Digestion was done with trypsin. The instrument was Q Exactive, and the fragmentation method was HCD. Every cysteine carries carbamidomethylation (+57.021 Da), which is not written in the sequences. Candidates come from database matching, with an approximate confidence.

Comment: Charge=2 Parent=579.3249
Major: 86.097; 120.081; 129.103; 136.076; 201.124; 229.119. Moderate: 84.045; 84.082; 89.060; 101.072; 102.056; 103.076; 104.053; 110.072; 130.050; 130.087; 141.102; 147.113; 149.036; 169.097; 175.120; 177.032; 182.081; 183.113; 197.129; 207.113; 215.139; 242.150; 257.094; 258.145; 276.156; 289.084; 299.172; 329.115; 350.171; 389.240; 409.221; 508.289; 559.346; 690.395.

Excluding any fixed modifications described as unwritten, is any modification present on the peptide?
Negative.

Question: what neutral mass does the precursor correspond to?
Result 1156.635 Da; calc: (m/z − 1.00728) × 2.

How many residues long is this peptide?
The peptide is 10 residues long.

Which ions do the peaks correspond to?
* 147.113 = y1
* 276.156 = y2
* 389.240 = y3
* 559.346 = y5
* 229.119 = b2
* 129.103 = y1-H2O
* 130.087 = y1-NH3
* 258.145 = y2-H2O
* 201.124 = a2
* 299.172 = internal LQG
* 84.045 = imm. E-H2O
* 84.082 = imm. K-NH3
* 86.097 = imm. L/I
* 101.072 = imm. Q
* 102.056 = imm. E

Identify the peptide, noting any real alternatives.
VEELQGLLEK [99%]